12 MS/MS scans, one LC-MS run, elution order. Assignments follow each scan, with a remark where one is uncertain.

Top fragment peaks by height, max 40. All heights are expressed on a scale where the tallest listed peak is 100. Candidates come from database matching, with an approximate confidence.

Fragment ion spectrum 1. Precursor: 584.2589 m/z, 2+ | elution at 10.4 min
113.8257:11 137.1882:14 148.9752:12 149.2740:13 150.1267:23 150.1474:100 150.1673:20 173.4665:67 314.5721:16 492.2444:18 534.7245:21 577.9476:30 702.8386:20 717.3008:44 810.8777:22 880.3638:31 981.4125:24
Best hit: VSTYGESHC(+57.02)K
ID confidence: 0.90
Annotation:
717.3008: y6
880.3638: y7
981.4125: y8
534.7245: y9++

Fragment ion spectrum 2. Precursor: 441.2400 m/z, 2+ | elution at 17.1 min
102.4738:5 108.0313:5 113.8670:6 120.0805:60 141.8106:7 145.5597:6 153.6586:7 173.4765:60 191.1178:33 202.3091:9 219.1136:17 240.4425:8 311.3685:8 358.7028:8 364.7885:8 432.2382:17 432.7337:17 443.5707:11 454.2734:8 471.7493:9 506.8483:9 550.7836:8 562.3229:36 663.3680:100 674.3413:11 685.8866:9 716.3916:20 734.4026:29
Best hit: FATGASVTK
ID confidence: 0.65
Annotation:
562.3229: y6
663.3680: y7
734.4026: y8
219.1136: b2
716.3916: y8-H2O
358.7028: y8-H2O++
191.1178: a2
432.2382: precursor-H2O++
432.7337: precursor-NH3++
120.0805: imm(F)

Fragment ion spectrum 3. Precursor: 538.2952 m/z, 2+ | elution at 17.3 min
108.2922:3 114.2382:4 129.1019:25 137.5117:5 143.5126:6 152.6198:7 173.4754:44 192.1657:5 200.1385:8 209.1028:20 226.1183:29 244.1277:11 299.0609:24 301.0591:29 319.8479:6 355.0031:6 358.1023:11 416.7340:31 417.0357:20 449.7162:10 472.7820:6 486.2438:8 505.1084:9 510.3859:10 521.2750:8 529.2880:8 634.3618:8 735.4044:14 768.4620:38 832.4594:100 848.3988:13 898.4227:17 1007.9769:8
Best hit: DKPTLINM(+15.99)K
ID confidence: 0.80
Annotation:
521.2750: y4
634.3618: y5
735.4044: y6
832.4594: y7
416.7340: y7++
244.1277: b2
129.1019: y1-H2O
768.4620: y7-CH4SO
226.1183: b2-H2O
529.2880: precursor-H2O++

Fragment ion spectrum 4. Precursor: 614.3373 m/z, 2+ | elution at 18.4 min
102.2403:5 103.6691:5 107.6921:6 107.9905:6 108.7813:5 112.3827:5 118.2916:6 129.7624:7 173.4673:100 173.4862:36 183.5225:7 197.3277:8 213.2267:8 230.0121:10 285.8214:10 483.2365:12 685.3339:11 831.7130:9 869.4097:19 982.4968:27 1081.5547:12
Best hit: RPNDTTPSIVK
ID confidence: 0.85
Annotation:
483.2365: b4
685.3339: b6
869.4097: b8
982.4968: b9
1081.5547: b10

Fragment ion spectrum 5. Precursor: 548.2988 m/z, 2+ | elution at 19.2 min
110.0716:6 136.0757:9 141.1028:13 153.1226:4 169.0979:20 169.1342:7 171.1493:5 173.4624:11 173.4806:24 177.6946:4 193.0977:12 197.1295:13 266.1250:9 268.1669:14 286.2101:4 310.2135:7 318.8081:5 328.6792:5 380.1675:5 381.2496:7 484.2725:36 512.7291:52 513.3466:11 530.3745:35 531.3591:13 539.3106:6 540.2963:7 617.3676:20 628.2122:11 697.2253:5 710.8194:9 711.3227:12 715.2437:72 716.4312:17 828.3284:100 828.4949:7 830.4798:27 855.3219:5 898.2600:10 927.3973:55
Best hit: AGHNVTVLER
ID confidence: 0.85
Annotation:
617.3676: y5
716.4312: y6
830.4798: y7
484.2725: y8++
266.1250: b3
380.1675: b4
110.0716: imm(H)

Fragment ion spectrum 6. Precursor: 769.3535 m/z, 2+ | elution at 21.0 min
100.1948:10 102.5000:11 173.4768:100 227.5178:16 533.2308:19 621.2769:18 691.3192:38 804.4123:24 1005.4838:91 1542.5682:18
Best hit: SSGSDVSNLSAEEQK
ID confidence: 0.60
Annotation:
691.3192: y6
804.4123: y7
1005.4838: y9
533.2308: b6

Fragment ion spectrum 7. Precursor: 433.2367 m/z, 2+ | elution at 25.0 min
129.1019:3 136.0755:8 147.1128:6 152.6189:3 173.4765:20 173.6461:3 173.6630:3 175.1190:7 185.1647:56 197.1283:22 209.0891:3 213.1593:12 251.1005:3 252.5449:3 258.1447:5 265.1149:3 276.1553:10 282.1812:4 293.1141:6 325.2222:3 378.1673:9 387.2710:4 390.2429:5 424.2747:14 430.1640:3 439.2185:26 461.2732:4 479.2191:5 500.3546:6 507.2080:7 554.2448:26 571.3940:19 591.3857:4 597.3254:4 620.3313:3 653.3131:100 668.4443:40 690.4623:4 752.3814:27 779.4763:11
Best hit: LVVDYEK
ID confidence: 0.98
Annotation:
147.1128: y1
276.1553: y2
439.2185: y3
554.2448: y4
653.3131: y5
752.3814: y6
213.1593: b2
129.1019: y1-H2O
258.1447: y2-H2O
185.1647: a2
293.1141: int YE
378.1673: int VDY
507.2080: int VDYE
136.0755: imm(Y)

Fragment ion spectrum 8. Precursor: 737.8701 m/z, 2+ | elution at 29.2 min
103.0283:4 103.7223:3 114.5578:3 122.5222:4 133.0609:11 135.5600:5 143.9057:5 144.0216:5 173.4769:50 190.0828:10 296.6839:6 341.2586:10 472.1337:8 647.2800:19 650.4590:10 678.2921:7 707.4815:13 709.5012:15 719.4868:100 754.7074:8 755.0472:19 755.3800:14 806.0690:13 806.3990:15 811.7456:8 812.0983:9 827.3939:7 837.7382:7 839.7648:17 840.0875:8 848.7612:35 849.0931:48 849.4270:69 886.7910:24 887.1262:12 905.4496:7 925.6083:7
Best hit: not identified

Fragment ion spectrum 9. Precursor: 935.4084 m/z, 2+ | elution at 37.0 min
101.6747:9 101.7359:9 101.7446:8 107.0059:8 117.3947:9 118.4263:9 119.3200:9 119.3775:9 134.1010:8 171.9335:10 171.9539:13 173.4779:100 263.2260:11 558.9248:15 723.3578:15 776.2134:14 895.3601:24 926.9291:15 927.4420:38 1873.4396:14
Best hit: unassigned

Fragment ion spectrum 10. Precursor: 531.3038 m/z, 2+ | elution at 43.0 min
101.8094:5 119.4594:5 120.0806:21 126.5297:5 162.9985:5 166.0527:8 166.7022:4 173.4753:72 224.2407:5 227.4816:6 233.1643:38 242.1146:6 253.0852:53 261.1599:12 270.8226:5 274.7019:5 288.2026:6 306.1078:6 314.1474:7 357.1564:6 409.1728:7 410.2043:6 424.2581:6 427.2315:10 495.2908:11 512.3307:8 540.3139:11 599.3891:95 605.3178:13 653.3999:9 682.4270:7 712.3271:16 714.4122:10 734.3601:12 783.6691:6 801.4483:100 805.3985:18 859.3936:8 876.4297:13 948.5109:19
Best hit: LFSDPTLLR
ID confidence: 0.90
Annotation:
288.2026: y2
599.3891: y5
714.4122: y6
801.4483: y7
948.5109: y8
261.1599: b2
233.1643: a2
120.0806: imm(F)
Another precursor seems to contribute: DAAAEFWPR (2+, m/z 531.75): y4 605.3178, y5 734.3601, y6 805.3985, y7 876.4297

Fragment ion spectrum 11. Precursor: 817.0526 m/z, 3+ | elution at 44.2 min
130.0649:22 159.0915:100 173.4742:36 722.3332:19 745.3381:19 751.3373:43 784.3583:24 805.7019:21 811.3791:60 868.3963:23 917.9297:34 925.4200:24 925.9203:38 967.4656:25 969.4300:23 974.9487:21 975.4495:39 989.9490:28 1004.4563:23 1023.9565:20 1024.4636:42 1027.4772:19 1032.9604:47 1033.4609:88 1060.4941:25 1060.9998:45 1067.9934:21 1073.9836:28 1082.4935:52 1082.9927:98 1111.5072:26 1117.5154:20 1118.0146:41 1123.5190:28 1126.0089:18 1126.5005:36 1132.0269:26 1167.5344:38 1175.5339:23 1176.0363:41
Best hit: none found

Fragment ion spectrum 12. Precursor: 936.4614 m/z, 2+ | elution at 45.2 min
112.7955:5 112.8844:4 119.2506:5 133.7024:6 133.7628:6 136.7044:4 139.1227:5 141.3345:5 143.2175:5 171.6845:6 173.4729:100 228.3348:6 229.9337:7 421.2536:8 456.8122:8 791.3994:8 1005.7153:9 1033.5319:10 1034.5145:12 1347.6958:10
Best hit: TLYM(+15.99)SGGIQNC(+57.02)PIVFR
ID confidence: 0.60
Annotation:
421.2536: y3
1033.5319: y8
1347.6958: y12

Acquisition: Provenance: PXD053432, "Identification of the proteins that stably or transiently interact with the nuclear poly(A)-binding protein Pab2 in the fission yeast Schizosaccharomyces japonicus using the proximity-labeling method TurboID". Sample from Schizosaccharomyces japonicus. Proteins were digested with trypsin. Fragmentation by HCD; spectra measured on Orbitrap Fusion.